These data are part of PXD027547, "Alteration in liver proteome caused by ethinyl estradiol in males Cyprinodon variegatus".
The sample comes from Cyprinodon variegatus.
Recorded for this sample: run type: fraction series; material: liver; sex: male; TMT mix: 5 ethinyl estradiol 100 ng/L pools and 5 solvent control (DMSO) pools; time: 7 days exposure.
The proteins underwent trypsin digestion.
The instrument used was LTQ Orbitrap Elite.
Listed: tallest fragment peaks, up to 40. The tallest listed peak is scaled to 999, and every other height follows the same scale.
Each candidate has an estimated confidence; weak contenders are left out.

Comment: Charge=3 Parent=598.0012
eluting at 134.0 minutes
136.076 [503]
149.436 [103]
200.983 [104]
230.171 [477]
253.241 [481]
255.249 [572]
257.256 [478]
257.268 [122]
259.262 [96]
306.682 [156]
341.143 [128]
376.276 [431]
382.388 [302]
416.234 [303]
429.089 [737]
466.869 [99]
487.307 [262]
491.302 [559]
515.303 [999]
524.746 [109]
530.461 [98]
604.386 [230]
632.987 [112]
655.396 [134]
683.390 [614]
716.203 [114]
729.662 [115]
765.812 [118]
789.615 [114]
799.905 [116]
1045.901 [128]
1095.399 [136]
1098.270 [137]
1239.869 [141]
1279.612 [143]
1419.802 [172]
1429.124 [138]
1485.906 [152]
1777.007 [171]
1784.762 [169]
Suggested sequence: (tmt)-EGVPALDNYLDK(tmt) (confidence 0.99)
Mods: a TMT 6/10/11-plex tag on the N-terminus and a TMT 6/10/11-plex tag on K12 | Elemental formula: C75[13C]8H132N16[15N]2O25 | Precursor mass error: -0.1 ppm | Intensity explained: 44% | Measured neutral mass: 1790.982 Da
Matched peaks:
515.30  b3
683.39  b5
491.30  y2
136.08  imm(Y)
230.17  whole tag
376.28  y1
416.23  b2
487.31  a3
604.39  y3
655.40  a5